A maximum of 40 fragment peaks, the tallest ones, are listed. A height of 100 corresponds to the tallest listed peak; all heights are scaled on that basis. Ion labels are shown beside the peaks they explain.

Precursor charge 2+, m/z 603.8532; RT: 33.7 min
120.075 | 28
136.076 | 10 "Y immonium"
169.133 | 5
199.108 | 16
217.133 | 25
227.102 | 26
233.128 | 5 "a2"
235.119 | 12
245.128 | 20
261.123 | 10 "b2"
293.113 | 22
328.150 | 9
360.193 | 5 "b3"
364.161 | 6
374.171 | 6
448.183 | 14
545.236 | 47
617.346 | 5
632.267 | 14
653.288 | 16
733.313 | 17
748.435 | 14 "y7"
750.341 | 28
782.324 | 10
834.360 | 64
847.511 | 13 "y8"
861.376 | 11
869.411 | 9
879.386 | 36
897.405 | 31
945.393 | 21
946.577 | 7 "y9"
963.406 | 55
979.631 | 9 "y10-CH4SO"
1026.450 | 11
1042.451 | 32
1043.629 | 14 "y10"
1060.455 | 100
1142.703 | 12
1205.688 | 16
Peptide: YPVVGGKKM(ox)VL
Posterior probability: 0.90
Modified residues: oxidation on M9; Chemical formula: C56H95N13O14S; Monoisotopic mass: 1205.6842 Da; Matched intensity: 11%; Backbone bonds with an ion: 4 of 10; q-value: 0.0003; Precursor neutral mass: 1205.692 Da
Likely co-fragmented peptide: FPETTSPHEY (2+, m/z 604.27): b2 245.13, b3 374.17, y3 448.18, y4 545.24, y5 632.27, y6 733.31, y7 834.36, b8 897.41, y8 963.41, b9 1026.45, y9 1060.46

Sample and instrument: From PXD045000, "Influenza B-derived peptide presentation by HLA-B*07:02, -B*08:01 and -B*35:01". The sample was obtained from Homo sapiens. Sample conditions: strain: C1R.B*35:01; material: B-lymphoblastoid cells; genotype: transfected with HLA-B*35:01; treatment: uninfected; extract: HLA class I peptides immunopurified with W6/32 antibody; fraction: pool 1. The analysis was done without digesting the sample with a protease. What were the spectra measured on? Q Exactive.